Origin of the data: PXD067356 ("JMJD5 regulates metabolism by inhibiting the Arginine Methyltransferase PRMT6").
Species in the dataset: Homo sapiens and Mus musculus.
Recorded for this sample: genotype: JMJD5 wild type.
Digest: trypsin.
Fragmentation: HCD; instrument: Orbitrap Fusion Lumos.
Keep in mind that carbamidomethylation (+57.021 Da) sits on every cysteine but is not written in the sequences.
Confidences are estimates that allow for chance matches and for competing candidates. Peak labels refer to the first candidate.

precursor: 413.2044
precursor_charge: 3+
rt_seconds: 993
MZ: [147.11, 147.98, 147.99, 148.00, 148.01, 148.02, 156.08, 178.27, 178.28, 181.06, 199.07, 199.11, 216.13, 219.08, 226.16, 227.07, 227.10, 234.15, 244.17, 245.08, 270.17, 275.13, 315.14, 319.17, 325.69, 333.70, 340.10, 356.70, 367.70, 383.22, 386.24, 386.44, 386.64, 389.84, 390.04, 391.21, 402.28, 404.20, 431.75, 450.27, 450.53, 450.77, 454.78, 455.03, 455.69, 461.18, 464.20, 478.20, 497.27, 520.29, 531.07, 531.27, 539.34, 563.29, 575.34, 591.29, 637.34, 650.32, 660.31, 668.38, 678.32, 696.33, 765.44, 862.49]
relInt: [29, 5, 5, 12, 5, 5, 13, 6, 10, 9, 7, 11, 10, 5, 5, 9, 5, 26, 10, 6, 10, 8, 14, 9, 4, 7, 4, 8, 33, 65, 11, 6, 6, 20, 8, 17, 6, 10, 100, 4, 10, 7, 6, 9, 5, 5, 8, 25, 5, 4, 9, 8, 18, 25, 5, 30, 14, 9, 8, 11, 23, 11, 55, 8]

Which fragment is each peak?
147.11 = y1 | 402.28 = y3 | 539.34 = y4 | 270.17 = y4 2+ | 668.38 = y5 | 765.44 = y6 | 383.22 = y6 2+ | 862.49 = y7 | 431.75 = y7 2+ | 497.27 = y8 2+ | 245.08 = b2 | 325.69 = y5-H2O 2+ | 227.07 = b2-H2O

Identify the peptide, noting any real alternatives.
EDMPPEHVRK
Certainty: 0.99
Other possibilities: none